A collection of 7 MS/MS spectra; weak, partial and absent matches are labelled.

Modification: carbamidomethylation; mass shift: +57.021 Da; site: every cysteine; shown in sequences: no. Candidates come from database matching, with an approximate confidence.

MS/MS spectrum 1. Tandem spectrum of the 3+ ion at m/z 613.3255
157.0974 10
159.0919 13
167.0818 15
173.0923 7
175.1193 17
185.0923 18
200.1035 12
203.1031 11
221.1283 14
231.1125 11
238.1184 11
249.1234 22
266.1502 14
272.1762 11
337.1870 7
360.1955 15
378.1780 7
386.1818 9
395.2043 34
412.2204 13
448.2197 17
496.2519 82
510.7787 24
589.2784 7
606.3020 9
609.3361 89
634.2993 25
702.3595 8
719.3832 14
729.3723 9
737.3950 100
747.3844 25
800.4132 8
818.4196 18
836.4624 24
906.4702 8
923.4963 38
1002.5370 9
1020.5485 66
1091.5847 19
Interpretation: FTAQWIAPSVQLTGYR 99%
Monoisotopic mass: 1836.9523 Da; Precursor error: +1.3 ppm
Interpreted peaks: 157.10 PS-CO internal, 159.09 immonium W, 167.08 PS-H2O internal, 173.09 TA internal, 175.12 y(1), 185.09 PS internal, 200.10 AQ internal, 221.13 a(2), 231.11 b(2)-H2O, 249.12 b(2), 360.20 y(6)-H2O++, 378.18 y(3)-NH3, 386.18 AQW internal, 395.20 y(3), 412.22 PSVQ internal, 448.22 b(4), 496.25 y(4), 510.78 y(9)++, 606.30 a(5), 609.34 y(5), 634.30 b(5), 719.38 y(6)-H2O, 729.37 b(6)-H2O, 737.40 y(6), 747.38 b(6), 800.41 b(7)-H2O, 818.42 b(7), 836.46 y(7), 906.47 y(8)-NH3, 923.50 y(8), 1002.54 y(9)-H2O, 1020.55 y(9), 1091.58 y(10)

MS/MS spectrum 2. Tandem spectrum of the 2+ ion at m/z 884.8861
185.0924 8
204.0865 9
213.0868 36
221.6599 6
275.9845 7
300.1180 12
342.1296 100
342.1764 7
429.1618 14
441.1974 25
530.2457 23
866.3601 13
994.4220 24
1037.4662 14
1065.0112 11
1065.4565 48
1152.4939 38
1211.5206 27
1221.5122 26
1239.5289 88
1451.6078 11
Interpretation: SDENRTYQASSPDEVA 90%
Monoisotopic mass: 1767.7548 Da; Precursor error: +1.6 ppm
Interpreted peaks: 185.09 SP internal, 213.09 PD internal, 300.12 SPD internal, 342.13 PDE internal, 429.16 SPDE internal, 441.20 PDEV internal, 530.25 y(5), 866.36 b(7), 994.42 b(8), 1037.47 a(9), 1065.46 b(9), 1152.49 b(10), 1211.52 a(11), 1221.51 b(11)-H2O, 1239.53 b(11), 1451.61 b(13)

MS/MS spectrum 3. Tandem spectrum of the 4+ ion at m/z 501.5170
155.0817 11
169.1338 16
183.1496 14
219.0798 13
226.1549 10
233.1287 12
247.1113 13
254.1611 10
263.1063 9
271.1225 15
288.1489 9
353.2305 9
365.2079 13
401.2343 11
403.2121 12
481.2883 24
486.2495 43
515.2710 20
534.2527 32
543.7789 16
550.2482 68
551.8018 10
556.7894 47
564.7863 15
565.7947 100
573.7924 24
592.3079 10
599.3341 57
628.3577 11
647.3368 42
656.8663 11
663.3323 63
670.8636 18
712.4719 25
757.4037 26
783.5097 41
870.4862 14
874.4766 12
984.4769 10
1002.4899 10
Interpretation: KPVSQMRMATPLLM[+15.9949]RPM 75%; else KPVSQMRMATPLLMRPM[+15.9949] 15%
These differ only in where the modification sits.
Interpreted peaks for the first candidate: 226.15 b(2), 247.11 y(2), 403.21 y(3), 486.25 y(4)-CH4SO, 515.27 b(9)++, 550.25 y(4), 556.79 b(10)-H2O++, 565.79 b(10)++, 599.33 y(5)-CH4SO, 663.33 y(5), 670.86 b(12)++

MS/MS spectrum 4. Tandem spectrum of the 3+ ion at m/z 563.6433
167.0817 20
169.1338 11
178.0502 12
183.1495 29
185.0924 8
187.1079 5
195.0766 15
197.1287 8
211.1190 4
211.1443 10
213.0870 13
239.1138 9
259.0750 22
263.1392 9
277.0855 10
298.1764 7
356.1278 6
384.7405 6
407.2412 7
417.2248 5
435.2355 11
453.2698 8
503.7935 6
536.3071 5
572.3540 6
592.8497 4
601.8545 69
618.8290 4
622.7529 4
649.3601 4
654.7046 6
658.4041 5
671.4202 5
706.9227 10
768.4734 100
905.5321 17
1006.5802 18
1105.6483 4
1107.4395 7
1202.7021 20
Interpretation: EM[+15.9949]PLPVTHPVVRNAL 99%
Monoisotopic mass: 1687.9080 Da; Precursor error: +0.1 ppm
Interpreted peaks: 169.13 PV-CO internal, 183.15 PL-CO internal, 197.13 PV internal, 211.12 TH-CO internal, 211.14 PL internal, 213.09 b(2)-CH4SO, 239.11 TH internal, 259.08 b(2)-H2O, 277.09 b(2), 298.18 PVT internal, 356.13 b(3)-H2O, 384.74 y(7)++, 435.24 PVTH internal, 453.27 y(8)++, 503.79 y(9)++, 572.35 y(5), 592.85 y(11)-H2O++, 601.85 y(11)++, 671.42 y(6), 706.92 y(13)++, 768.47 y(7), 905.53 y(8), 1006.58 y(9), 1105.65 y(10), 1202.70 y(11)

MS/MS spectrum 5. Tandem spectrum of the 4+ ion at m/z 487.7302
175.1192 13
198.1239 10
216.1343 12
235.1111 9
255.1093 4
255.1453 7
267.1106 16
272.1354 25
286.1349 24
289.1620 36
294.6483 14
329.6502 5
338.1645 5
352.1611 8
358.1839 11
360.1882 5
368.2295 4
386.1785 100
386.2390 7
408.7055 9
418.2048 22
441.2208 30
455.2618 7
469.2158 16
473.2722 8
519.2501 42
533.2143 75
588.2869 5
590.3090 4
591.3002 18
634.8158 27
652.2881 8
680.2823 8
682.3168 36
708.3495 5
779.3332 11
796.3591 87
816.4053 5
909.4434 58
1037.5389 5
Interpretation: RDNM[+15.9949]FSGSKINYTENR 99%
Monoisotopic mass: 1946.8905 Da; Precursor error: +0.6 ppm
Interpreted peaks: 175.12 y(1), 198.12 SK-H2O internal, 216.13 SK internal, 255.11 b(2)-NH3, 267.11 b(4)++, 272.14 b(2), 289.16 y(2), 358.18 a(3), 360.19 SGSK internal, 386.18 b(3), 386.24 GSKI internal, 418.20 y(3), 469.22 b(4)-CH4SO, 519.25 y(4), 533.21 b(4), 591.30 y(10)++, 634.82 y(11)++, 652.29 a(5), 680.28 b(5), 682.32 y(5), 708.35 y(12)++, 779.33 y(6)-NH3, 796.36 y(6), 909.44 y(7), 1037.54 y(8)

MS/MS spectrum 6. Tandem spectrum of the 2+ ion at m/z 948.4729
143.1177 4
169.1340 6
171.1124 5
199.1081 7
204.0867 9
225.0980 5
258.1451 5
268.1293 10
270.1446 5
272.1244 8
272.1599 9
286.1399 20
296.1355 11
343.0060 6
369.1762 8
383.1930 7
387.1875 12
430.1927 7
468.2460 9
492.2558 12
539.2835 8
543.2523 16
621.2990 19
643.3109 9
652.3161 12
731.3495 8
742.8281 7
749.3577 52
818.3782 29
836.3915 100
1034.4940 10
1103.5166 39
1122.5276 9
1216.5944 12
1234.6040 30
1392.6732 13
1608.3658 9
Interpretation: HSAPVEGASPTSISAVDGLT 90%
Monoisotopic mass: 1894.9272 Da; Precursor error: +2.1 ppm
Interpreted peaks: 143.12 AV-CO internal, 171.11 AV internal, 199.11 PT internal, 225.10 b(2), 258.15 SAV internal, 268.13 VEG-H2O internal, 272.12 VDG internal, 272.16 y(3)-H2O, 286.14 VEG internal, 296.14 b(3), 383.19 PVEG internal, 387.19 y(4)-H2O, 492.26 b(5), 621.30 b(6), 652.32 b(14)-H2O++, 731.35 b(8)-H2O, 749.36 b(8), 818.38 b(9)-H2O, 836.39 b(9), 1034.49 b(11), 1103.52 b(12)-H2O, 1216.59 b(13)-H2O, 1234.60 b(13), 1392.67 b(15)

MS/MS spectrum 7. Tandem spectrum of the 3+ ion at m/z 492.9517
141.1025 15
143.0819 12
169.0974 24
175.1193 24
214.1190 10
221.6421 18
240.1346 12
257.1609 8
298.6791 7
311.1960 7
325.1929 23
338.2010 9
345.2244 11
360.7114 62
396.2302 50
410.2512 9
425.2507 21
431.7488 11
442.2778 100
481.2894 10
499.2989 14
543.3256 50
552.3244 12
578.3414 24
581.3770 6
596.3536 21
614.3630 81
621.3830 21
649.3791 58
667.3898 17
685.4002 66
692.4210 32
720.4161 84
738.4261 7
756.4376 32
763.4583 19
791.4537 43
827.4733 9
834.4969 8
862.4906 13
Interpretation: PGIGGAPVNVALALEV 40%
Interpreted peaks: 325.19 b(4), 649.38 b(8), 862.49 b(10)

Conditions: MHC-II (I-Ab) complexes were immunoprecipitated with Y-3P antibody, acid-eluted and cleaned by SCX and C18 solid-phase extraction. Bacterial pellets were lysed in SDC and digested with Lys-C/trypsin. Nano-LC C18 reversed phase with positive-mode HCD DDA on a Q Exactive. A protease was not used on the sample before the peptides were measured. Acquired on Q Exactive.